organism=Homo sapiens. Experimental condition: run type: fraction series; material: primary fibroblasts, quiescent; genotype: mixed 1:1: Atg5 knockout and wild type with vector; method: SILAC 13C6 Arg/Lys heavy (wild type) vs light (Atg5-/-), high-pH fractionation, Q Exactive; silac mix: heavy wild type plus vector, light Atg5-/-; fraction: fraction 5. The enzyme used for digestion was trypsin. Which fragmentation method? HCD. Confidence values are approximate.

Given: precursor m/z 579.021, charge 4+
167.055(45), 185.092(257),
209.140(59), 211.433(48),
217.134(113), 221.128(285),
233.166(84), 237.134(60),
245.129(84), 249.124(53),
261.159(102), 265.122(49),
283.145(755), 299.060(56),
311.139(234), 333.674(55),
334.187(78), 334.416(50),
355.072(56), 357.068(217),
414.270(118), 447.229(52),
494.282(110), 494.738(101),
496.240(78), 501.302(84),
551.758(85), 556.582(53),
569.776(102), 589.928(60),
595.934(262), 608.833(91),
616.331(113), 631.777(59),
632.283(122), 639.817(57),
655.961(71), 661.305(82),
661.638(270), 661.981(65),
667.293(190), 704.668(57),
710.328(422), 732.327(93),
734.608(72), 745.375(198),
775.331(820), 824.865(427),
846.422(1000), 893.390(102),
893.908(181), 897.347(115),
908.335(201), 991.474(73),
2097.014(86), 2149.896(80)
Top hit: SPFPVHVSEAC[Carbamidomethyl]NPNAC[Carbamidomethyl]RASGR
Confidence: probable, 90%
Modifications: carbamidomethylation on C11 and carbamidomethylation on C16 | Share of listed intensity explained: 32% | Backbone bonds with an ion: 9 of 20 | Protein's organism: Homo sapiens | Precursor neutral mass: 2312.055 Da
What each peak is: 494.738 = y9(2+) | 551.758 = y10(2+) +N | 631.777 = y11(2+) +C[Carbamidomethyl] | 667.293 = y12(2+) +A | 775.331 = y14(2+) +SE | 824.865 = y15(2+) +V | 893.390 = y16(2+) +H | 595.934 = y16(3+) | 661.305 = y18(3+) +PV | 710.328 = y19(3+) +F | 185.092 = b2 +SP | 334.187 = int(PVH)